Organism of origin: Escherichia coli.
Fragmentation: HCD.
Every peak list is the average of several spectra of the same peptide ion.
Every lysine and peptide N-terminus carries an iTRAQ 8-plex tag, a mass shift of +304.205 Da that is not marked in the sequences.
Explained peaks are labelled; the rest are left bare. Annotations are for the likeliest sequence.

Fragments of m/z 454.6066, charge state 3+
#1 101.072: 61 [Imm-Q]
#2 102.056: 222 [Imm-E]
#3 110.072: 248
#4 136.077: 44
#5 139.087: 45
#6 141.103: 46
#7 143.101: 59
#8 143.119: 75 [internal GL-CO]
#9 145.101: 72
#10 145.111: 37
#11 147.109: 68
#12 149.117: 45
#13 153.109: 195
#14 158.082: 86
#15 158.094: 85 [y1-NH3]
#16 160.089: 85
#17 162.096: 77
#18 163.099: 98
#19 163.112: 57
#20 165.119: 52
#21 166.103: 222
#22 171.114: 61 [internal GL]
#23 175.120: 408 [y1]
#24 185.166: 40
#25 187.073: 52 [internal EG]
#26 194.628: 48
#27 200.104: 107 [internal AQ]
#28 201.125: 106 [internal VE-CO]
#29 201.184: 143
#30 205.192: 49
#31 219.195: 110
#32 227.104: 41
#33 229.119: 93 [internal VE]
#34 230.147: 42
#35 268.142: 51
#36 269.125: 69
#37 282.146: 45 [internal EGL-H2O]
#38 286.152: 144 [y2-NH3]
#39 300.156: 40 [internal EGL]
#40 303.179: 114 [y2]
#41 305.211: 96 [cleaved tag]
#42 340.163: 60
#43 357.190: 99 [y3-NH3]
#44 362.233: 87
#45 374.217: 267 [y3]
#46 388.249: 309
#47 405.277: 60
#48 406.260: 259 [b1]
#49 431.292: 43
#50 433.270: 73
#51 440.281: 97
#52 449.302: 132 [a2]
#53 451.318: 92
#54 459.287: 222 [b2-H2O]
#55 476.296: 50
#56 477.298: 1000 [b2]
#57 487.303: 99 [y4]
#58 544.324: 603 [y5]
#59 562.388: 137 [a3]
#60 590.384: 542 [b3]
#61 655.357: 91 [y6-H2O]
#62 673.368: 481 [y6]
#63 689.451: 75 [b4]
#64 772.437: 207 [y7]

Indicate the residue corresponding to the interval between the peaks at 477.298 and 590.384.
Measured gap 113.086 versus residue mass 113.084: a match to leucine or isoleucine (L/I).

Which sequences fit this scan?
TAIVEGLAQR
Assignment confidence: confident

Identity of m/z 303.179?
For m/z 303.179, the assignment is y2: the last 2 residues (QR), charge 1+.